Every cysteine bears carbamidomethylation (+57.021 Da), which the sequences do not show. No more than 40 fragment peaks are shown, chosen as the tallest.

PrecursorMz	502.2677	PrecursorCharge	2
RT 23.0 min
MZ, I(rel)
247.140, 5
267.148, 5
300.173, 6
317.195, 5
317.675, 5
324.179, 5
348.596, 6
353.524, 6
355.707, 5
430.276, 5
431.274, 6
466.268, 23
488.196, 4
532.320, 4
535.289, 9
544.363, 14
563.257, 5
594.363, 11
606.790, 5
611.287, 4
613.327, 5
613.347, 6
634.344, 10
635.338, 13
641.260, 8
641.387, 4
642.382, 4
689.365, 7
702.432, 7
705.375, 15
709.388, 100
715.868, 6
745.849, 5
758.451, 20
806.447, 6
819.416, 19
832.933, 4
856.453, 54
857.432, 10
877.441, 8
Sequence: FFDKYGVK 0.99
Molecular formula: C50H70N10O12; Mass error: +3.4 ppm; Share of listed intensity explained: 45%; Backbone bonds with an ion: 5 of 7; Neutral mass: 1002.521 Da; Order not shown by the fragments: Y5-V7
Matched peaks: [(709.39, "y(6)"), (856.45, "y(7)"), (466.27, "y(4)"), (594.36, "y(5)"), (857.43, "b(7)"), (267.15, "a(2)")]

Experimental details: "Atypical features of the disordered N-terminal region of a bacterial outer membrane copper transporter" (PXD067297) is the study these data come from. The material is from Caulobacter vibrioides NA1000. Sample details: strain: NA1000; medium: PYE. enzyme=trypsin. MS/MS acquired on timsTOF Pro.